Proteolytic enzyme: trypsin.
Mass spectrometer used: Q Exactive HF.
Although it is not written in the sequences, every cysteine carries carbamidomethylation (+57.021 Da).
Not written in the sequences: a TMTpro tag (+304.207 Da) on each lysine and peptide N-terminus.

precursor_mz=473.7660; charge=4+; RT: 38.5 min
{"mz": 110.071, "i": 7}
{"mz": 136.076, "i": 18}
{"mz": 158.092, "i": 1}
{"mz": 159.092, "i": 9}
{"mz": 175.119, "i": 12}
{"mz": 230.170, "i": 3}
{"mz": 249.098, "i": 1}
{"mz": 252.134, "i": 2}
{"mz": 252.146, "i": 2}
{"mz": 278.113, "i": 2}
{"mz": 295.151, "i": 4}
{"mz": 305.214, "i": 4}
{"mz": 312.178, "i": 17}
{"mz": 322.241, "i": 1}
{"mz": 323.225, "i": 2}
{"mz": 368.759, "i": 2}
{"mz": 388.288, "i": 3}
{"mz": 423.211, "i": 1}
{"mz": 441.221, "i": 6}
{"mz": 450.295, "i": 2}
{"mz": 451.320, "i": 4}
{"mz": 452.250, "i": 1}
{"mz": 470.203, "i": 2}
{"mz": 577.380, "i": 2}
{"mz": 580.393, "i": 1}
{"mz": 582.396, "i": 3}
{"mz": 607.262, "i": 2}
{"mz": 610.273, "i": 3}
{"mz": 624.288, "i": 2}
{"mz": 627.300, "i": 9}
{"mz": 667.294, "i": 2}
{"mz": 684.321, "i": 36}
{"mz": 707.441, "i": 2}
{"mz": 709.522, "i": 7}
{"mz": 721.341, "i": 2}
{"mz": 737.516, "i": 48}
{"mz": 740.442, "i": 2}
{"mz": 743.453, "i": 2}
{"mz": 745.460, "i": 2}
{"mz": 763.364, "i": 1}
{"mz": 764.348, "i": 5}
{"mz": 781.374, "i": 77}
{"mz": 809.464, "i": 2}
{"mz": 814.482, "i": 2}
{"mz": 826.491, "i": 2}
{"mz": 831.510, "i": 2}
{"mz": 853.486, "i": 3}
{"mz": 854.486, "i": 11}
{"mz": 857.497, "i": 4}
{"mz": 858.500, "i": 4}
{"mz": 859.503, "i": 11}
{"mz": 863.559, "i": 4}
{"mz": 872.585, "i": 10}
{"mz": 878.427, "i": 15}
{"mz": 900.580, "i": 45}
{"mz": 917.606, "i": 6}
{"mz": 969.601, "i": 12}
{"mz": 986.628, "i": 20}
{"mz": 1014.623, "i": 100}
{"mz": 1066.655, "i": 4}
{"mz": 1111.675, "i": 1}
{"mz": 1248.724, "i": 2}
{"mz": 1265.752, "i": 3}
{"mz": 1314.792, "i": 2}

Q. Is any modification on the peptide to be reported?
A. The answer is no.

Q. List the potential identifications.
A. {"KYNPPGWEHR": 0.99}

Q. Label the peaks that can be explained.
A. 110.071 is Imm-H | 136.076 is Imm-Y | 158.092 is y1-NH3 | 159.092 is Imm-W | 175.119 is y1 | 252.134 is internal PPG | 278.113 is internal YN | 295.151 is y2-NH3 | 305.214 is cleaved tag | 312.178 is y2 | 423.211 is y3-H2O | 441.221 is y3 | 470.203 is internal PGWE | 607.262 is internal PGWEH | 610.273 is y4-NH3 | 627.300 is y4 | 667.294 is y5-NH3 | 684.321 is y5 | 709.522 is a1 | 737.516 is b1 | 763.364 is y6-H2O | 764.348 is y6-NH3 | 781.374 is y6 | 872.585 is a2 | 878.427 is y7 | 900.580 is b2 | 986.628 is a3 | 1014.623 is b3 | 1111.675 is b4 | 1248.724 is b6-NH3 | 1265.752 is b6

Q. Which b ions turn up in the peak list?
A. b1, b2, b3, b4 and b6.

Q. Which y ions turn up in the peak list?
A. y1, y2, y3, y4, y5, y6 and y7.